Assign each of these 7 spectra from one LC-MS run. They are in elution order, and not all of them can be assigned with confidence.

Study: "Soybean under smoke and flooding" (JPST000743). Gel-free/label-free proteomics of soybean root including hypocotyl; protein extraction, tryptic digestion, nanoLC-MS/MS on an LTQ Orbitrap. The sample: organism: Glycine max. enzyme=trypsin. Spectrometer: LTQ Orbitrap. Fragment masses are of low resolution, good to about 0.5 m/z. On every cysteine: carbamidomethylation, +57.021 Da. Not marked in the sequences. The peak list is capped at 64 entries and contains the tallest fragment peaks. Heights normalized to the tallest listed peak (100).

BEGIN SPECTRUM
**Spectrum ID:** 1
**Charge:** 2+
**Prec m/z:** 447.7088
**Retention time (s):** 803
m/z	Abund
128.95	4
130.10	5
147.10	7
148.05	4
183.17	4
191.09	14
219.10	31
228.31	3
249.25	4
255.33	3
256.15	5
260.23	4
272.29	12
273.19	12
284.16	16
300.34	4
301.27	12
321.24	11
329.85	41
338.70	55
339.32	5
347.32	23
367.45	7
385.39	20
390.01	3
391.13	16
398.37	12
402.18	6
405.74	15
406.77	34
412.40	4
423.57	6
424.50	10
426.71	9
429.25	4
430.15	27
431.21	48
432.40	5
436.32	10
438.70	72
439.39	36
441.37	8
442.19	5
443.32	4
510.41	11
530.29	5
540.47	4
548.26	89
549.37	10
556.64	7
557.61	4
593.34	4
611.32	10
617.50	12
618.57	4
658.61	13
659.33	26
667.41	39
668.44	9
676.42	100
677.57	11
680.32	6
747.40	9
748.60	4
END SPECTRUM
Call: FAQYTGAH (prob. 0.99)
Molecular formula: C41H55N11O12; Share of listed intensity explained: 50%; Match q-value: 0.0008; Order not fixed by the main ion series: G6-H8
Annotated peaks:
284.16	y3+
385.39	y4+
548.26	y5+
676.42	y6+
338.70	y6++
747.40	y7+
219.10	b2+
347.32	b3+
510.41	b4+
611.32	b5+
530.29	y5-H2O+
659.33	y6-NH3+
593.34	b5-H2O+
191.09	a2+
438.70	parent-H2O++
549.37	y5+ 13C
677.57	y6+ 13C

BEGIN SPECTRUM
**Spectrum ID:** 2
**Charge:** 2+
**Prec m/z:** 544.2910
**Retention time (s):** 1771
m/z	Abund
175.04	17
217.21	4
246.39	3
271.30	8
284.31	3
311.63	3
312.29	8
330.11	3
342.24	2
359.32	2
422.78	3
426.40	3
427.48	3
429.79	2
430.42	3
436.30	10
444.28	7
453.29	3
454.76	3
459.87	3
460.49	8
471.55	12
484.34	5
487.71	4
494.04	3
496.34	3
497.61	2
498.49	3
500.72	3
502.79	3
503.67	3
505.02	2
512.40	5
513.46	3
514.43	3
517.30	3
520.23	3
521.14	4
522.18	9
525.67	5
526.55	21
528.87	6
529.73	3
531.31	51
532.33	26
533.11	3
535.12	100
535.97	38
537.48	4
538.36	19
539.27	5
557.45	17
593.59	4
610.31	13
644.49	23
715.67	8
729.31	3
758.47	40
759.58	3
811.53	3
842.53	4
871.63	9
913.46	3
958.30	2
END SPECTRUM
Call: DTININ(deam)GLAR (prob. 0.95)
Molecular formula: C45H78N14O17; Share of listed intensity explained: 53%; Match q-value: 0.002; Order not fixed by the main ion series: D1-T2, N6-G7
Annotated peaks:
175.04	y1+
246.39	y2+
359.32	y3+
531.31	y5+
644.49	y6+
758.47	y7+
871.63	y8+
436.30	y8++
217.21	b2+
330.11	b3+
444.28	b4+
557.45	b5+
729.31	b7+
842.53	b8+
913.46	b9+
342.24	y3-NH3+
312.29	b3-H2O+
426.40	b4-H2O+
535.12	parent-H2O++
759.58	y7+ 13C

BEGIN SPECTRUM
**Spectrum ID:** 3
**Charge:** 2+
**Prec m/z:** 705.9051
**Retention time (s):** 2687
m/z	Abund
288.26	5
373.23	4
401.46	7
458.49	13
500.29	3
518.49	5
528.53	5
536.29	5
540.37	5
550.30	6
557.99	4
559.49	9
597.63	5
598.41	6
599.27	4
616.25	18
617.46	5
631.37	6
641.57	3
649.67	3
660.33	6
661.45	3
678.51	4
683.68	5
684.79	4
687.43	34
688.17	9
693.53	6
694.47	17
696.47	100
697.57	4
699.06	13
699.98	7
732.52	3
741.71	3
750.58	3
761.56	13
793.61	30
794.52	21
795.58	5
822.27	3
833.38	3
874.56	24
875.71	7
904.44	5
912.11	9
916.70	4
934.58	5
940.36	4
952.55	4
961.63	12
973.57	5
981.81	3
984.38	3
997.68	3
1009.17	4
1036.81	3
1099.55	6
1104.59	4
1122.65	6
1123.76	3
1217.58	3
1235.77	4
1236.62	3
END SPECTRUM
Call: FTSTVLTTTGILR with an M+1 precursor (prob. 0.99)
Molecular formula: C63H108N16O20; Share of listed intensity explained: 43%; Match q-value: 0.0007; Order not fixed by the main ion series: F1-T4
Annotated peaks:
288.26	y2+
401.46	y3+
458.49	y4+
559.49	y5+
761.56	y7+
874.56	y8+
973.57	y9+
536.29	b5+
750.58	b7+
952.55	b9+
1122.65	b11+
1235.77	b12+
518.49	b5-H2O+
631.37	b6-H2O+
732.52	b7-H2O+
934.58	b9-H2O+
1104.59	b11-H2O+
696.47	parent-H2O++
875.71	y8+ 13C
1123.76	b11+ 13C
1236.62	b12+ 13C

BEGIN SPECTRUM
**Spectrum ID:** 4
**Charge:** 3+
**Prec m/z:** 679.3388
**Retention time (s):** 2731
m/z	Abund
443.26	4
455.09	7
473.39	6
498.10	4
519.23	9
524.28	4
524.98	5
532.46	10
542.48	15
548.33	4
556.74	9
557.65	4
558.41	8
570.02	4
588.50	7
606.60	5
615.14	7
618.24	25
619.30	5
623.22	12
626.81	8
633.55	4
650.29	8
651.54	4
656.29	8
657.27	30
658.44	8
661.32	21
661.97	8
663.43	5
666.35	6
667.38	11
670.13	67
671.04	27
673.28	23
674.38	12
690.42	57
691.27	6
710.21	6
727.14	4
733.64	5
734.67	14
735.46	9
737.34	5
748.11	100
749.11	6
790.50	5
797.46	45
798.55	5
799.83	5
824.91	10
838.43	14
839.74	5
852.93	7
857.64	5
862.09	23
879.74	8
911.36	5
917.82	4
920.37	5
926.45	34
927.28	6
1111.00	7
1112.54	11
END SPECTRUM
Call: LAEEVDPPYGYIEYLHK (prob. 0.90)
Molecular formula: C96H138N20O29; Share of listed intensity explained: 42%; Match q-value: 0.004; Order not fixed by the main ion series: L1-A2, P7-K17
Annotated peaks:
690.42	y11++
748.11	y12++
797.46	y13++
862.09	y14++
926.45	y15++
443.26	b4+
657.27	b6+
524.28	b5-H2O+
542.48	b5+ or y4-H2O+
618.24	y15+++ or b11++
658.44	b6+ 13C

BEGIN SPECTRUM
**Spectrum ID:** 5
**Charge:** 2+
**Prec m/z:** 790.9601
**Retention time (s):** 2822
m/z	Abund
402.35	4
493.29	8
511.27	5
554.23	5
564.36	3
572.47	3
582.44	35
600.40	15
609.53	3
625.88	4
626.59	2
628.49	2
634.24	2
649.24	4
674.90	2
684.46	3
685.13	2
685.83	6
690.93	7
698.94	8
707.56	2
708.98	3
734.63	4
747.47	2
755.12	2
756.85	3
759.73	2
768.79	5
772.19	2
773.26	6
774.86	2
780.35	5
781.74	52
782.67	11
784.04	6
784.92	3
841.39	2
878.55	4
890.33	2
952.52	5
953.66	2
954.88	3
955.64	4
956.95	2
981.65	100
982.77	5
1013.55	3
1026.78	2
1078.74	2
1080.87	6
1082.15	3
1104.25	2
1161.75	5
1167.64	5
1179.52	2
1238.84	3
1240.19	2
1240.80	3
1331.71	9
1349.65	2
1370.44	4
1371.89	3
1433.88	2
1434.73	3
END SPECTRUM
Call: AITGASVPAQGLLGLGR (prob. 0.99)
Molecular formula: C69H121N21O21; Share of listed intensity explained: 59%; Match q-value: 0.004; Order not fixed by the main ion series: A1-G4, P8-G11, G14-R17
Annotated peaks:
402.35	y4+
628.49	y6+
981.65	y10+
1080.87	y11+
1167.64	y12+
1238.84	y13+
600.40	b7+
582.44	b7-H2O+
878.55	b10-H2O+
1161.75	b13-H2O+
1331.71	b15-H2O+
572.47	a7+
781.74	parent-H2O++
982.77	y10+ 13C

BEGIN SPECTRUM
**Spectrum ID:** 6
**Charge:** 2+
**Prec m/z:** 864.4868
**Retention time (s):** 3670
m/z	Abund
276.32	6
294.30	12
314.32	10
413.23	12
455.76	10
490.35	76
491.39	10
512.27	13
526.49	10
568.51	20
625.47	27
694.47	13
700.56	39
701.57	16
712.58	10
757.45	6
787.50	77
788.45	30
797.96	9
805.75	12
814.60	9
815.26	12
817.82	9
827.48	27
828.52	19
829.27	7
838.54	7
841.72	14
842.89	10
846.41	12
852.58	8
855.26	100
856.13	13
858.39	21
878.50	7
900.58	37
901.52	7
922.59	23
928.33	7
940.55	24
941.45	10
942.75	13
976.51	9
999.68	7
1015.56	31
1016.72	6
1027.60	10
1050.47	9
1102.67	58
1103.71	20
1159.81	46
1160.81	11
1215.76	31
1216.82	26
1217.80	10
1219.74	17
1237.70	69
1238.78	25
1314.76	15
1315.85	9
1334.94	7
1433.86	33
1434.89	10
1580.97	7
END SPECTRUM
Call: VPTDVLSDISPIPVFK with an M+1 precursor (prob. 0.99)
Molecular formula: C81H131N17O24; Share of listed intensity explained: 75%; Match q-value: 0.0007; Order not fixed by the main ion series: P2-D4, P11-I12
Annotated peaks:
294.30	y2+
490.35	y4+
700.56	y6+
787.50	y7+
900.58	y8+
1015.56	y9+
1102.67	y10+
1215.76	y11+
1314.76	y12+
814.60	y15++
413.23	b4+
512.27	b5+
625.47	b6+
712.58	b7+
827.48	b8+
940.55	b9+
1027.60	b10+
1237.70	b12+
1334.94	b13+
1433.86	b14+
1580.97	b15+
276.32	y2-H2O+
694.47	b7-H2O+
922.59	b9-H2O+
1219.74	b12-H2O+
999.68	a10+
855.26	parent-H2O++
491.39	y4+ 13C
701.57	y6+ 13C
788.45	y7+ 13C
901.52	y8+ 13C
941.45	b9+ 13C
1016.72	y9+ 13C
1103.71	y10+ 13C
1216.82	y11+ 13C
1238.78	b12+ 13C
1315.85	y12+ 13C
1434.89	b14+ 13C

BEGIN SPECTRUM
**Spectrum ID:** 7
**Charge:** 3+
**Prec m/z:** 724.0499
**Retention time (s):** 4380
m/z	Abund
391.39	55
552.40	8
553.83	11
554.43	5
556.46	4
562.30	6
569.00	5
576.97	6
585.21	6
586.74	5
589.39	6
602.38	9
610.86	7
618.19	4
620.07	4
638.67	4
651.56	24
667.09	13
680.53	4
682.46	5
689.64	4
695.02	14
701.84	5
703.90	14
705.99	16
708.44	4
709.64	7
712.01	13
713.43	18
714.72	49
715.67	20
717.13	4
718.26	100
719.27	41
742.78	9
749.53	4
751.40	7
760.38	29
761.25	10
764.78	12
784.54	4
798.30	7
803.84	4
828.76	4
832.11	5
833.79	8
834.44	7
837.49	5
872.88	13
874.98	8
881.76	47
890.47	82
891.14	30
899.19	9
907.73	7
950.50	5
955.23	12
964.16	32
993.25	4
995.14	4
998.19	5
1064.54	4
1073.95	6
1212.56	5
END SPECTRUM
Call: N(deam)GLHVGTPTDLNWLFIFPK (prob. 0.80)
Annotated peaks:
391.39	y3+
651.56	y5+
764.78	y6+
589.39	y9++
667.09	y17+++
680.53	b7+
553.83	b11++
703.90	b13++
890.47	b16++
964.16	b17++
695.02	b13-H2O++
881.76	b16-H2O++
955.23	b17-H2O++
760.38	b14++ or b8-NH3+
718.26	parent-H2O+++